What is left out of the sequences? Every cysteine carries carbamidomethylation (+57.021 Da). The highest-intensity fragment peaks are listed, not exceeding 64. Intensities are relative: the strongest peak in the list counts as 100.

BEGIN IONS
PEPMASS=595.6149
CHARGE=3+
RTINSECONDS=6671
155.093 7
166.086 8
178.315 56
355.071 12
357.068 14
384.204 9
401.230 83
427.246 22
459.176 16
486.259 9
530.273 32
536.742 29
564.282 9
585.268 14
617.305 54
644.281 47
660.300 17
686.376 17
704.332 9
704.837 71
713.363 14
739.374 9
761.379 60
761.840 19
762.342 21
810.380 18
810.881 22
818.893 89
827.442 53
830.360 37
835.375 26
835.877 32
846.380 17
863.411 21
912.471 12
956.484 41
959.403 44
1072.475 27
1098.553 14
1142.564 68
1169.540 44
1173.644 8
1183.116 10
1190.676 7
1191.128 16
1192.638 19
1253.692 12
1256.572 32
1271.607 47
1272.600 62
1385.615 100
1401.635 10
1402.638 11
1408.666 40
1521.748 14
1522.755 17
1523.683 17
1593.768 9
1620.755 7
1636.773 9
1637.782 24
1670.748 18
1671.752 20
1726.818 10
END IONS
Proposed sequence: VFHESIPEWEHLDF (secure)
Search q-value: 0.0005 | Protein: Lysosomal acid lipase/cholesteryl ester hydrolase (LIPA, P38571) | Measured neutral mass: 1783.823 Da | Order not fixed by the main ion series: none
Peak identities: 166.086 is y1, 384.204 is b3, 401.230 is c3, 530.273 is c4, 536.742 is y8++, 585.268 is z9++, 617.305 is c5, 644.281 is z5, 660.300 is y5, 704.837 is c11++, 713.363 is b6, 761.379 is c12++, 761.840 is z12++, 762.342 is z12++ isotope, 810.380 is b13++, 810.881 is b13++ isotope, 818.893 is c13++, 827.442 is c7, 830.360 is z6, 835.375 is z13++, 835.877 is z13++ isotope, 846.380 is y6, 956.484 is c8, 959.403 is z7, 1072.475 is y8, 1142.564 is c9, 1169.540 is z9, 1256.572 is z10, 1271.607 is c10, 1272.600 is y10, 1385.615 is z11, 1401.635 is y11, 1402.638 is y11 isotope, 1408.666 is c11, 1521.748 is c12, 1522.755 is c12 isotope, 1523.683 is z12+H, 1636.773 is c13, 1670.748 is z13+H, 1671.752 is z13+H isotope

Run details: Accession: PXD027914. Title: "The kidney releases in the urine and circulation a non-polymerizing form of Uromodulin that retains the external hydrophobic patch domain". The sample was sourced from Homo sapiens. The sample: method: Orbitrap Fusion Lumos, chymotrypsin digest, EThcD. Enzyme used for proteolysis: chymotrypsin. Fragmentation method: EThcD.